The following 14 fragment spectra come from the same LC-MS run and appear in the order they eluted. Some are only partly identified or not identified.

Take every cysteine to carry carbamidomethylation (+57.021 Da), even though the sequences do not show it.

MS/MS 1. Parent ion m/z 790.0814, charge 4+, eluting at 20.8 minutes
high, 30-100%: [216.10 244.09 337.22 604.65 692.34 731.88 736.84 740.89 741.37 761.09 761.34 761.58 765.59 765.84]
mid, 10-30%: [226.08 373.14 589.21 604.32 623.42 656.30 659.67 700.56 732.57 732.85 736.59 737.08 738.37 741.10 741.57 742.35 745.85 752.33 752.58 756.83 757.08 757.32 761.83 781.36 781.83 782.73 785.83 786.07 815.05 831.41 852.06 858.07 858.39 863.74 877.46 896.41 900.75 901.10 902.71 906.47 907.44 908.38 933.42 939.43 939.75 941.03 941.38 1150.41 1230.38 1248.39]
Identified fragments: 337.22 y_2+; 604.65 y_15+++; 244.09 b_2+; 373.14 b_3+; 941.03 b_24+++; 226.08 b_2-H2O+; 1248.39 b_11-H3PO4+; 216.10 a_2+; 765.59 precursor-H3PO4++++; 785.83 precursor-NH3++++; 765.84 precursor-H3PO4++++ isotope; 786.07 precursor-NH3++++ isotope
Best hit: NEEDEGHS[Phospho]NSS[Phospho]PR[Label:13C(6)]HSEAATAQR[Label:13C(6)]EEWK[Label:2H(4)]
How sure: 15%
Close rivals: NEEDEGHSNS[Phospho]S[Phospho]PR[Label:13C(6)]HSEAATAQR[Label:13C(6)]EEWK[Label:2H(4)] 15%

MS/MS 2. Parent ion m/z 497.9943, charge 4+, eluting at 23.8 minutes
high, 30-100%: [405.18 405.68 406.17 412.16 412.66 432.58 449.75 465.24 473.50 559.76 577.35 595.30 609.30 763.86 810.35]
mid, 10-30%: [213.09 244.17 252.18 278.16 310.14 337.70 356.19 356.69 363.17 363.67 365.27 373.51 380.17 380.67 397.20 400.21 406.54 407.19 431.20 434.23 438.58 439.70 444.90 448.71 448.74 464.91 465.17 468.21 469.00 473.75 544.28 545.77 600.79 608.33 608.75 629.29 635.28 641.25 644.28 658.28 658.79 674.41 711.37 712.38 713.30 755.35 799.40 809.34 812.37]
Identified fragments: 252.18 y_2+; 365.27 y_3+; 577.35 y_5+; 674.41 y_6+; 337.70 y_6++; 278.16 b_2+; 608.75 b_9++; 406.17 b_9+++; 658.28 b_10++; 755.35 b_12++; 397.20 b_3-H2O+; 559.76 b_9-H3PO4++; 609.30 b_10-H3PO4++; 763.86 b_13-H3PO4++; 473.50 precursor-H3PO4++++; 310.14 int(PPD); 473.75 precursor-H3PO4++++ isotope
Best hit: R[Label:13C(6)]DHS[Phospho]NNDR[Label:13C(6)]EVPPDLTK[Label:2H(4)]
How sure: 70%
Close rivals: none found

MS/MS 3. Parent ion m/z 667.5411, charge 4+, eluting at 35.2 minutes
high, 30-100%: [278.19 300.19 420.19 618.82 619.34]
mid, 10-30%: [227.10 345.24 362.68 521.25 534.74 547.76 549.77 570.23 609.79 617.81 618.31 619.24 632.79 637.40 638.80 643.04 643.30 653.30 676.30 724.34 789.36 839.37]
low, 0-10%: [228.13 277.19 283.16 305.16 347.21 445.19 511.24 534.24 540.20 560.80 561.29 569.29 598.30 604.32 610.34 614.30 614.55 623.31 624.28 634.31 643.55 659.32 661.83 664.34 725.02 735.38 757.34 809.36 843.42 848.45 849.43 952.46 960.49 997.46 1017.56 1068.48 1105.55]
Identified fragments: 278.19 y_2+; 445.19 y_3+; 664.34 y_5+; 735.38 y_6+; 609.79 y_10++; 653.30 y_11++; 300.19 b_2+; 305.16 b_5++; 724.34 b_6+; 362.68 b_6++; 839.37 b_7+; 420.19 b_7++; 952.46 b_8+; 347.21 y_3-H3PO4+; 637.40 y_6-H3PO4+; 560.80 y_10-H3PO4++; 604.32 y_11-H3PO4++; 661.83 y_12-H3PO4++; 809.36 y_14-H3PO4++; 283.16 b_2-NH3+; 511.24 b_9-H3PO4++; 632.79 b_11-H3PO4++; 676.30 b_12-H3PO4++; 643.04 precursor-H3PO4++++; 227.10 int(PE); 540.20 int(PPDDD); 643.30 precursor-H3PO4++++ isotope; 643.55 precursor-H3PO4++++ 2nd isotope
Best hit: R[Label:13C(6)]HPPDDDLS[Phospho]QDSPEQEASK[Label:2H(4)]S[Phospho]PR[Label:13C(6)]
How sure: 98%
Close rivals: none found
Elemental formula: C89[13C]12H157[2H]4N33O47P2
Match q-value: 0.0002
Protein's organism: Homo sapiens

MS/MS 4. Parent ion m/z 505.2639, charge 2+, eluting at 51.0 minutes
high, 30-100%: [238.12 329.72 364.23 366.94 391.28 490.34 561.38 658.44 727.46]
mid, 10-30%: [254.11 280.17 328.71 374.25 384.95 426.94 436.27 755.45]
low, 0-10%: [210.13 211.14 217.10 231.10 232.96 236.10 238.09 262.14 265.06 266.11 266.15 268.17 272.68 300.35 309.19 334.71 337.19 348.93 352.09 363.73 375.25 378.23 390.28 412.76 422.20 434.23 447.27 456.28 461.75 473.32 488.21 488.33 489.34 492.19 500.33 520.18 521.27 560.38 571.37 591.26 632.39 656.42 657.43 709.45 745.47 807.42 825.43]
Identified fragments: 391.28 y_3+; 490.34 y_4+; 561.38 y_5+; 658.44 y_6+; 329.72 y_6++; 825.43 y_7+; 461.75 y_8++; 352.09 b_3+; 520.18 b_5+; 374.25 y_3-NH3+; 473.32 y_4-NH3+; 272.68 y_5-NH3++; 727.46 y_7-H3PO4+; 807.42 y_7-H2O+; 364.23 y_7-H3PO4++; 412.76 y_8-H3PO4++; 254.11 b_3-H3PO4+; 422.20 b_5-H3PO4+; 521.27 b_6-H3PO4+; 492.19 a_5+; 456.28 precursor-H3PO4++; 211.14 int(PL); 265.06 int(PS[Phospho]); 268.17 int(PAV)
Best hit: SPS[Phospho]PAVPLR[Label:13C(6)]
How sure: 99%
Close rivals: none found
Elemental formula: C35[13C]6H71N12O15P
Protein's organism: Homo sapiens

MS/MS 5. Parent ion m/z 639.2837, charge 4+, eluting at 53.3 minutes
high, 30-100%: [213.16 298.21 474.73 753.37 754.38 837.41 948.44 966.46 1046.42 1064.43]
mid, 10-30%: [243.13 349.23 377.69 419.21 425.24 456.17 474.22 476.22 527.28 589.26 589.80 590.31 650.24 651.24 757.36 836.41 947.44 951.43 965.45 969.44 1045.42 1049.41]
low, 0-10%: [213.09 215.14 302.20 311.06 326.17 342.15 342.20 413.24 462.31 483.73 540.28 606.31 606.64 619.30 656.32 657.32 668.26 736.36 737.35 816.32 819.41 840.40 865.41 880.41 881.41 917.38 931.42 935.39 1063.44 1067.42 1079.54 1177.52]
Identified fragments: -
Best hit: no reliable match

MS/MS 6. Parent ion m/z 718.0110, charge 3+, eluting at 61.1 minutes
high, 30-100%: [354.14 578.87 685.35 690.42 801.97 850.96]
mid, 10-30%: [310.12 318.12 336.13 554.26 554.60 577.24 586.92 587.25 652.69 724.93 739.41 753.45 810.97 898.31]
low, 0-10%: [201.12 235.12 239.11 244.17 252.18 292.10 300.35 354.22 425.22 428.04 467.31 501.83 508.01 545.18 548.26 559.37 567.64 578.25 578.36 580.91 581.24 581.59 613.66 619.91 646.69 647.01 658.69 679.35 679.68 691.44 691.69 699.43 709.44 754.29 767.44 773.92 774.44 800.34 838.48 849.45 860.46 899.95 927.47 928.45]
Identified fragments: 252.18 y_2+; 559.37 y_5+; 501.83 y_9++; 578.87 y_11++; 739.41 y_14++; 899.95 y_17++; 354.14 b_3+; 690.42 y_14-H3PO4++; 773.92 y_15-H3PO4++; 850.96 y_17-H3PO4++; 336.13 b_3-H2O+; 577.24 b_6-H3PO4+; 898.31 b_9-H3PO4+; 685.35 precursor-H3PO4+++; 235.12 int(HP); 239.11 int(TH)
Best hit: DTHPGS[Phospho]PGS[Phospho]PGPALR[Label:13C(6)]PLPAR[Label:13C(6)]
How sure: 90%
Close rivals: none found
Elemental formula: C74[13C]12H140N28O32P2
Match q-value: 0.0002
Protein's organism: Homo sapiens

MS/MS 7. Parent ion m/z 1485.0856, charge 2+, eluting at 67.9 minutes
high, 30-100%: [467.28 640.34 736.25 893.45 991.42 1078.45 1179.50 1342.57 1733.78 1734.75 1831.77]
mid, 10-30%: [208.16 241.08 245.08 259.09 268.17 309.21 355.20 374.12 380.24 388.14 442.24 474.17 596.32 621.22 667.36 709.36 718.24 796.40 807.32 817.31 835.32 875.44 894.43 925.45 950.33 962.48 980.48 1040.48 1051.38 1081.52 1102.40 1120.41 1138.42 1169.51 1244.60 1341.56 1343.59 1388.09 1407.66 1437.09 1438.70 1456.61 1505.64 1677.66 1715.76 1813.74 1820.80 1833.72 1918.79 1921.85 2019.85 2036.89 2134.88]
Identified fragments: 268.17 y_2+; 355.20 y_3+; 442.24 y_4+; 640.34 y_6+; 807.32 y_7+; 991.42 y_9+; 1078.45 y_10+; 1179.50 y_11+; 1342.57 y_12+; 1505.64 y_13+; 1677.66 y_15+; 1831.77 y_17+; 1918.79 y_18+; 2019.85 y_19+; 2134.88 y_20+; 621.22 b_6+; 736.25 b_7+; 835.32 b_8+; 950.33 b_9+; 1051.38 b_10+; 1138.42 b_11+; 709.36 y_7-H3PO4+; 796.40 y_8-H3PO4+; 893.45 y_9-H3PO4+; 980.48 y_10-H3PO4+; 1081.52 y_11-H3PO4+; 1244.60 y_12-H3PO4+; 1407.66 y_13-H3PO4+; 1733.78 y_17-H3PO4+; 1813.74 y_17-H2O+; 1820.80 y_18-H3PO4+; 1921.85 y_19-H3PO4+; 2036.89 y_20-H3PO4+; 474.17 b_5-H2O+; 718.24 b_7-H2O+; 817.31 b_8-H2O+; 1120.41 b_11-H2O+; 241.08 int(EE-H2O); 245.08 int(ED); 259.09 int(EE); 374.12 int(EED)
Best hit: SGSMEEDVDTSPGGDYYTSPSS[Phospho]PTSSSR[Label:13C(6)]
How sure: 95%
Close rivals: none found
Elemental formula: C110[13C]6H176N31O56PS
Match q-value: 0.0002
Protein's organism: Homo sapiens

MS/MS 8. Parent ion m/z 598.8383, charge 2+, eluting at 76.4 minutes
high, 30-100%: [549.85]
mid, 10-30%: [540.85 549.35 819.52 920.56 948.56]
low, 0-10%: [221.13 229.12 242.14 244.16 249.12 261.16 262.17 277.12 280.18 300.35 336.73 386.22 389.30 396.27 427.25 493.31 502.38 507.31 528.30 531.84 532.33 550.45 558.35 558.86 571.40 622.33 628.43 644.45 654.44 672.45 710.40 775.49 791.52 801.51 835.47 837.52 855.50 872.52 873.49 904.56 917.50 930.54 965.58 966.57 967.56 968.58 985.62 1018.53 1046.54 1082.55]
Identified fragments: 280.18 y_2+; 427.25 y_3+; 528.30 y_4+; 389.30 b_3+; 502.38 b_4+; 917.50 b_7+; 1046.54 b_8+; 262.17 y_2-H2O+; 710.40 y_6-H3PO4+; 872.52 y_7-H3PO4+; 985.62 y_8-H3PO4+; 493.31 y_8-H3PO4++; 571.40 b_5-H3PO4+; 672.45 b_6-H3PO4+; 336.73 b_6-H3PO4++; 819.52 b_7-H3PO4+; 948.56 b_8-H3PO4+; 549.85 precursor-H3PO4++; 221.13 int(TF-CO); 249.12 int(TF); 277.12 int(FE)
Best hit: ILR[Label:13C(6)]LS[Phospho]TFEK[Label:2H(4)]
How sure: 98%
Close rivals: none found
Elemental formula: C45[13C]6H84[2H]4N13O17P
Protein's organism: Homo sapiens

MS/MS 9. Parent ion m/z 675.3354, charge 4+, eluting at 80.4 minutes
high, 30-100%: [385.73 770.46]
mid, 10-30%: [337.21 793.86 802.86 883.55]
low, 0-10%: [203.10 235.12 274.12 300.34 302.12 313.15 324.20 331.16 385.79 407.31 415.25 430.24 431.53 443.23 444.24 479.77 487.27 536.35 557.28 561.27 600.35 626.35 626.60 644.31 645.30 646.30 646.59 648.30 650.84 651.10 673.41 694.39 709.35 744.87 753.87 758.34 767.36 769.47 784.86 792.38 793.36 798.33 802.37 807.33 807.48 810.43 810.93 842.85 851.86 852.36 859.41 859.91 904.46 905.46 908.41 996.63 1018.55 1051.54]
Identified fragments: 407.31 y_3+; 536.35 y_4+; 673.41 y_5+; 337.21 y_5++; 770.46 y_6+; 385.73 y_6++; 883.55 y_7+; 996.63 y_8+; 851.86 b_15++; 908.41 b_16++; 802.37 b_21+++; 324.20 b_6-H3PO4++; 767.36 b_14-H3PO4++; 807.33 b_14-H2O++; 802.86 b_15-H3PO4++; 842.85 b_15-H2O++; 859.41 b_16-H3PO4++; 650.84 precursor-H3PO4++++; 235.12 int(PH); 651.10 precursor-H3PO4++++ isotope; 852.36 b_15++ isotope; 859.91 b_16-H3PO4++ isotope
Best hit: APS[Phospho]R[Label:13C(6)]K[Label:2H(4)]DSLES[Phospho]DSSTAIIPHELIR[Label:13C(6)]
How sure: 15%
Close rivals: APS[Phospho]R[Label:13C(6)]K[Label:2H(4)]DSLESDS[Phospho]STAIIPHELIR[Label:13C(6)] 15%; APS[Phospho]R[Label:13C(6)]K[Label:2H(4)]DSLESDSS[Phospho]TAIIPHELIR[Label:13C(6)] 10%; APS[Phospho]R[Label:13C(6)]K[Label:2H(4)]DS[Phospho]LESDSSTAIIPHELIR[Label:13C(6)] 10%

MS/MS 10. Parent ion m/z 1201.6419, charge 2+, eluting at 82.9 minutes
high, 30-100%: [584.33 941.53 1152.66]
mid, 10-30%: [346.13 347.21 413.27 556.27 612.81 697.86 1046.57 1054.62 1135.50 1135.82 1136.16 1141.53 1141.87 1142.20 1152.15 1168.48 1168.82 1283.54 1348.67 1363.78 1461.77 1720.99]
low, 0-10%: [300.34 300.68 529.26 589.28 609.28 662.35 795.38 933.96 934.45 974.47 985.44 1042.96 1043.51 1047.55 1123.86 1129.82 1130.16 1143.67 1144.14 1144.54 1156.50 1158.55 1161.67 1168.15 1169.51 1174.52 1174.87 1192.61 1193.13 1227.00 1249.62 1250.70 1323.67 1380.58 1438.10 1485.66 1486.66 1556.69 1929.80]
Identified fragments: 413.27 y_3+; 941.53 y_9+; 1054.62 y_10+; 1720.99 y_17+; 347.21 b_3+; 1249.62 b_12+; 1348.67 b_13+; 1461.77 b_14+; 584.33 b_6-H3PO4+; 1250.70 b_13-H3PO4+; 1363.78 b_14-H3PO4+; 1152.66 precursor-H3PO4++; 1193.13 precursor-NH3++; 529.26 int(PSGSTV)
Best hit: SPR[Label:13C(6)]PAS[Phospho]PASNVVVLPSGSTVYVK[Label:2H(4)]
How sure: 65%
Close rivals: S[Phospho]PR[Label:13C(6)]PASPASNVVVLPSGSTVYVK[Label:2H(4)] 20%
Protein's organism: Homo sapiens

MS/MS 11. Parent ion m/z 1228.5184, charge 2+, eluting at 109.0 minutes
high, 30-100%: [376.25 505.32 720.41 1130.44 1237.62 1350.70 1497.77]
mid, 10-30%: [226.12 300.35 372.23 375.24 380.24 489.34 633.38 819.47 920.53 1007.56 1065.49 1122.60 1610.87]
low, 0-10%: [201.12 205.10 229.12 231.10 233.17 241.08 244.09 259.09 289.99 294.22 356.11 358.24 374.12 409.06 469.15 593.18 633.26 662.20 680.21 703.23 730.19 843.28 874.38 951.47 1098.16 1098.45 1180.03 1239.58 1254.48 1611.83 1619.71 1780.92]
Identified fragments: 294.22 y_2+; 505.32 y_4+; 633.38 y_5+; 720.41 y_6+; 819.47 y_7+; 920.53 y_8+; 1007.56 y_9+; 1122.60 y_10+; 1237.62 y_11+; 1350.70 y_12+; 1497.77 y_13+; 1610.87 y_14+; 1780.92 y_16-H3PO4+; 201.12 int(TV); 226.12 int(QP); 229.12 int(LD)
Best hit: YS[Phospho]SCS[Phospho]TIFLDDSTVSQPNLR[Label:13C(6)]
How sure: 35%
Close rivals: YSS[Phospho]CS[Phospho]TIFLDDSTVSQPNLR[Label:13C(6)] 25%; YS[Phospho]S[Phospho]CSTIFLDDSTVSQPNLR[Label:13C(6)] 20%; YS[Phospho]SCST[Phospho]IFLDDSTVSQPNLR[Label:13C(6)] 5%
Protein's organism: Homo sapiens

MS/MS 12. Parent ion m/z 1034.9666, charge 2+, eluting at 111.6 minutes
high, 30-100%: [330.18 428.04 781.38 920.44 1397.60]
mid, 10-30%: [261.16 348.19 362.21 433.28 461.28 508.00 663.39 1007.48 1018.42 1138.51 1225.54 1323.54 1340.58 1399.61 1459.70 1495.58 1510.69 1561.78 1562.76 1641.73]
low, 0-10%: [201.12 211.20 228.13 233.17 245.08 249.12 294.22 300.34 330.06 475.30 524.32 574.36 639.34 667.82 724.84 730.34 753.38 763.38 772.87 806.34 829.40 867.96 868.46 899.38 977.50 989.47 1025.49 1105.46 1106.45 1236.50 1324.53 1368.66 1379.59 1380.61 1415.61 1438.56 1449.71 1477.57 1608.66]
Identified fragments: 294.22 y_2+; 524.32 y_4+; 639.34 y_5+; 806.34 y_6+; 1018.42 y_8+; 1105.46 y_9+; 1236.50 y_10+; 1323.54 y_11+; 1438.56 y_12+; 1495.58 y_13+; 1608.66 y_14+; 201.12 b_2+; 348.19 b_3+; 461.28 b_4+; 574.36 b_5+; 920.44 y_8-H3PO4+; 1007.48 y_9-H3PO4+; 1138.51 y_10-H3PO4+; 1225.54 y_11-H3PO4+; 1340.58 y_12-H3PO4+; 1397.60 y_13-H3PO4+; 1477.57 y_13-H2O+; 1510.69 y_14-H3PO4+; 330.18 b_3-H2O+; 433.28 a_4+; 233.17 int(FL-CO); 249.12 int(TF); 261.16 int(FL); 362.21 int(TFL); 475.30 int(TFLI)
Best hit: VTFLIGDSMSPDS[Phospho]DTELR[Label:13C(6)]
How sure: 98%
Close rivals: none found
Elemental formula: C78[13C]6H136N21O35PS
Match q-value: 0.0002
Protein's organism: Homo sapiens

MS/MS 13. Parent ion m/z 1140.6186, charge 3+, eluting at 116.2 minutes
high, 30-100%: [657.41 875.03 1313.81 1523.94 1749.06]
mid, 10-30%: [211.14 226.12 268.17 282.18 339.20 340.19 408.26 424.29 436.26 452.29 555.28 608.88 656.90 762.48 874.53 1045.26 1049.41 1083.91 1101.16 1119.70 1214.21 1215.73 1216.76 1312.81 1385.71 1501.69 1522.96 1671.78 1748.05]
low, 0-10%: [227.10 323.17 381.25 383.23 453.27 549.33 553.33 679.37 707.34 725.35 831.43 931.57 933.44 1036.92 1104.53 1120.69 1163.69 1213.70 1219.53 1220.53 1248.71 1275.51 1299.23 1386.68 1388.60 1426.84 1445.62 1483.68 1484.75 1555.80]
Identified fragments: 549.33 y_5+; 1119.70 y_10+; 1216.76 y_11+; 608.88 y_11++; 1313.81 y_12+; 657.41 y_12++; 1523.94 y_14+; 762.48 y_14++; 1749.06 y_17+; 875.03 y_17++; 931.57 y_18++; 1101.16 y_21++; 1214.21 y_23++; 1083.91 y_31+++; 268.17 b_3+; 381.25 b_4+; 452.29 b_5+; 553.33 b_6+; 1219.53 b_12+; 1445.62 b_14+; 1671.78 b_16+; 1248.71 y_24-H3PO4++; 1299.23 y_25-H3PO4++; 424.29 a_5+; 211.14 int(IP); 226.12 int(PGA); 227.10 int(PE); 282.18 int(PLA); 323.17 int(PGAP); 339.20 int(LPGA); 340.19 int(PEL); 383.23 int(PLAT); 436.26 int(PGAPL); 453.27 int(PELL); 555.28 int(PLATGD); 679.37 int(PEPELL); 1220.53 b_12+ isotope
Best hit: GIPLATGDTS[Phospho]PEPELLPGAPLPPPK[Label:2H(4)]EVINGNIK[Label:2H(4)]
How sure: 95%
Close rivals: none found
Elemental formula: C151H240[2H]8N37O50P
Protein's organism: Homo sapiens

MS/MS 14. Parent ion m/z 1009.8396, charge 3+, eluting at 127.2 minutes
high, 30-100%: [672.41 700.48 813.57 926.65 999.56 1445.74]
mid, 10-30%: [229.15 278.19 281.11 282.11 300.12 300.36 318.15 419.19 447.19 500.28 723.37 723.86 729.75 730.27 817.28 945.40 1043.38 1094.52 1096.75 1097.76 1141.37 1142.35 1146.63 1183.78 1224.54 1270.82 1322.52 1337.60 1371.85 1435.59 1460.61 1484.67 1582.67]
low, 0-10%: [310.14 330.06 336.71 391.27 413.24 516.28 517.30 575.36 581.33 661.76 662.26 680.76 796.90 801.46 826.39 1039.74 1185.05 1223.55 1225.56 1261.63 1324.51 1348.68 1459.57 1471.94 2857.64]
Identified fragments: 278.19 y_2+; 391.27 y_3+; 700.48 y_6+; 813.57 y_7+; 926.65 y_8+; 1039.74 y_9+; 1096.75 y_10+; 1183.78 y_11+; 1270.82 y_12+; 1371.85 y_13+; 1141.37 b_9+; 729.75 b_12++; 817.28 b_7-H3PO4+; 1043.38 b_9-H3PO4+; 680.76 b_12-H3PO4++; 1459.57 b_13-H3PO4+; 318.15 int(PGY); 447.19 int(EPGY); 516.28 int(PGYVV); 1097.76 y_10+ isotope
Best hit: S[Phospho]DSR[Label:13C(6)]SES[Phospho]PEPGYVVTSSGLLLPVLLPR[Label:13C(6)]
How sure: 40%
Close rivals: SDSR[Label:13C(6)]S[Phospho]ES[Phospho]PEPGYVVTSSGLLLPVLLPR[Label:13C(6)] 20%; SDS[Phospho]R[Label:13C(6)]SES[Phospho]PEPGYVVTSSGLLLPVLLPR[Label:13C(6)] 20%; S[Phospho]DSR[Label:13C(6)]S[Phospho]ESPEPGYVVTSSGLLLPVLLPR[Label:13C(6)] 10%
Protein's organism: Homo sapiens

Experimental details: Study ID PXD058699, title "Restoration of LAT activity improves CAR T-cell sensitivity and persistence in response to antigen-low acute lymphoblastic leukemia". The sample derives from Homo sapiens. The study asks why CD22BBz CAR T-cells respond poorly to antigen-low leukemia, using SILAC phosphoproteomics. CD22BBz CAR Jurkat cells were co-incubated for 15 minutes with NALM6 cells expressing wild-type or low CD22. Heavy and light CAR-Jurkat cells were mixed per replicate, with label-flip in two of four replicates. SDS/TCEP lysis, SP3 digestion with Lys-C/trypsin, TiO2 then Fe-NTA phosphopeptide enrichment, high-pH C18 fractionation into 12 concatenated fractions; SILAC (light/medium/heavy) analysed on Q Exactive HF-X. The proteins were cleaved with trypsin. Recorded with HCD fragmentation (instrument: Q Exactive HF-X).